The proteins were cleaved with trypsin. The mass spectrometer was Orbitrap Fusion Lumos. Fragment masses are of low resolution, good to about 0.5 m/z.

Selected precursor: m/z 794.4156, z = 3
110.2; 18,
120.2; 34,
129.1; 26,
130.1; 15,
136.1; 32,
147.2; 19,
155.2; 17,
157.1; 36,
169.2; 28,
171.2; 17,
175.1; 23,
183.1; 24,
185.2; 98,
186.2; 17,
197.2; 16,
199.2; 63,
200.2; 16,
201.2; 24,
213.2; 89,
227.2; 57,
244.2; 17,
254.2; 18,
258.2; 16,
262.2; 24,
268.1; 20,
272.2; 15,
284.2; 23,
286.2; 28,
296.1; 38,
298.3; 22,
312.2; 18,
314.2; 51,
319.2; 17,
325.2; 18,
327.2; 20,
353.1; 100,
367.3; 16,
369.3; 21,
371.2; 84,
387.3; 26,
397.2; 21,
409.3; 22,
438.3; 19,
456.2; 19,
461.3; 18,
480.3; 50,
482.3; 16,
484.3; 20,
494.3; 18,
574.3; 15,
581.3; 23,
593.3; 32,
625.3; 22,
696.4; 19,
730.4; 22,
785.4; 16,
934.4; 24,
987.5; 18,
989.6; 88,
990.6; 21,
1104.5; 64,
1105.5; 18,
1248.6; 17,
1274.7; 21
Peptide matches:
* RHEPALLIGNW(kyn)FSQPDNARR 30%
* something unlisted 70%
Measured neutral mass: 2380.225 Da
Explained peaks:
353.1  b6^2
1104.5  b19^2
314.2  y2-NH3
480.3  b12^3
296.1  b5^2
157.1  y1-H2O
120.2  F immonium
129.1  a1
175.1  y1
409.3  b7^2
494.3  b9^2
987.5  b9
110.2  H immonium
574.3  b5-NH3